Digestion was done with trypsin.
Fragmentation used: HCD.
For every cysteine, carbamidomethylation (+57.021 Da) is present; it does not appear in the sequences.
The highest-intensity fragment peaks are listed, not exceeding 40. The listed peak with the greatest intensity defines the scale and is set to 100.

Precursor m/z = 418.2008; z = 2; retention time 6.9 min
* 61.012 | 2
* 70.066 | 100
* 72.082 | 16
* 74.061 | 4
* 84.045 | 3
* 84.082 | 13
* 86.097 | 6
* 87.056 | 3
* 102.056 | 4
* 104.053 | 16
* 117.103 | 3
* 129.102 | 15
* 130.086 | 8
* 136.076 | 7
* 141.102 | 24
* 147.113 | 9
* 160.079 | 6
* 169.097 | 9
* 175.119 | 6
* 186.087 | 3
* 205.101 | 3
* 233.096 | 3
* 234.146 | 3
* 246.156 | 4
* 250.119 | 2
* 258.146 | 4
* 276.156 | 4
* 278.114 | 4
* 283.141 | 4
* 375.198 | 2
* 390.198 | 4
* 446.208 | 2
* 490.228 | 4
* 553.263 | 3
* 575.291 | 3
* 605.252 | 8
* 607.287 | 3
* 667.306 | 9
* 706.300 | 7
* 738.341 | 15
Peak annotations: 70.066 [imm. P] | 84.045 [imm. E-H2O] | 84.082 [imm. K-NH3] | 87.056 [imm. N] | 102.056 [imm. E] | 129.102 [y1-H2O] | 130.086 [y1-NH3] | 136.076 [imm. Y] | 141.102 [a2] | 147.113 [y1] | 169.097 [b2] | 186.087 [AN internal] | 250.119 [NY-CO internal] | 258.146 [y2-H2O] | 276.156 [y2] | 278.114 [NY internal] | 283.141 [b3] | 390.198 [y3] | 446.208 [b4] | 553.263 [y4] | 667.306 [y5] | 738.341 [y6]
Putative peptide: PANYNEK, 99%
Modifications: none
Elemental formula: C36H54N10O13
Calculated monoisotopic mass: 834.3872 Da
Explained intensity: 72%
Bond coverage: 6 of 6